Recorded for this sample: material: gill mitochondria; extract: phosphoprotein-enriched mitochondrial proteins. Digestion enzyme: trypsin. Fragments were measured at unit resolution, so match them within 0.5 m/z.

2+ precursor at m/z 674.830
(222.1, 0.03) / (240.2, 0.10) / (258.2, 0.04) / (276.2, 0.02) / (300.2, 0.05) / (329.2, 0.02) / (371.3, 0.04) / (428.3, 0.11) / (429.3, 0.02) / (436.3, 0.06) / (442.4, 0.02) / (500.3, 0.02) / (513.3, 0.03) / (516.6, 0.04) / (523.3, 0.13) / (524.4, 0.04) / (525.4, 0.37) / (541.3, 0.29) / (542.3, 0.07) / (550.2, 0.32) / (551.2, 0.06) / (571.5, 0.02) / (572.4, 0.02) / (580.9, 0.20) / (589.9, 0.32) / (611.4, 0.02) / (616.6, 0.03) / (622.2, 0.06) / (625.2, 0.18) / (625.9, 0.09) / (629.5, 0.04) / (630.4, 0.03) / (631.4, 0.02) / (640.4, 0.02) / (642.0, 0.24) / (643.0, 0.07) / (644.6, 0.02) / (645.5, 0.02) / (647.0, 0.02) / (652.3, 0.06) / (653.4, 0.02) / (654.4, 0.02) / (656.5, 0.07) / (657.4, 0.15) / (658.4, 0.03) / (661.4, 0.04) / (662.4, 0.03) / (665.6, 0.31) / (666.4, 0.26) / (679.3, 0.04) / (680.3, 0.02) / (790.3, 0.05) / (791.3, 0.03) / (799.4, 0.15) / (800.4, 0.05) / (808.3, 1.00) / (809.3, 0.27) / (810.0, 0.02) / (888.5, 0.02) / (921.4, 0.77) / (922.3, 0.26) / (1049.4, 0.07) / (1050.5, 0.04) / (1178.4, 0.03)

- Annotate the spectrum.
  - y2, 276.2
- y3, 436.3
- y4, 550.2
- y5, 679.3
- y6, 808.3
- y7, 921.4
- y8, 1049.4
- y8^2+, 525.4
- y9, 1178.4
- y9^2+, 589.9
- y10^2+, 625.2
- b3, 300.2
- b4, 428.3
- b5, 541.3
- b7, 799.4
- y2-H2O, 258.2
- y6-H2O, 790.3
- y9-H2O^2+, 580.9
- b5-H2O, 523.3
- b6-H2O, 652.3
- a5, 513.3
- precursor-H2O^2+, 665.6
- b4 isotope, 429.3
- b5 isotope, 542.3
- y4 isotope, 551.2
- b7 isotope, 800.4
- y6 isotope, 809.3
- y7 isotope, 922.3
- y8 isotope, 1050.5

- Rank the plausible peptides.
  VAEKIEENC[Carbamidomethyl]TR - confident, 99%

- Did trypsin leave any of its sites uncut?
  1; cleavage was missed after K4.

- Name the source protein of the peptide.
  Uncharacterized protein (CGI_10028468, K1S2Y0), residues 446 to 456 (not unique: other genes encoding it, 1).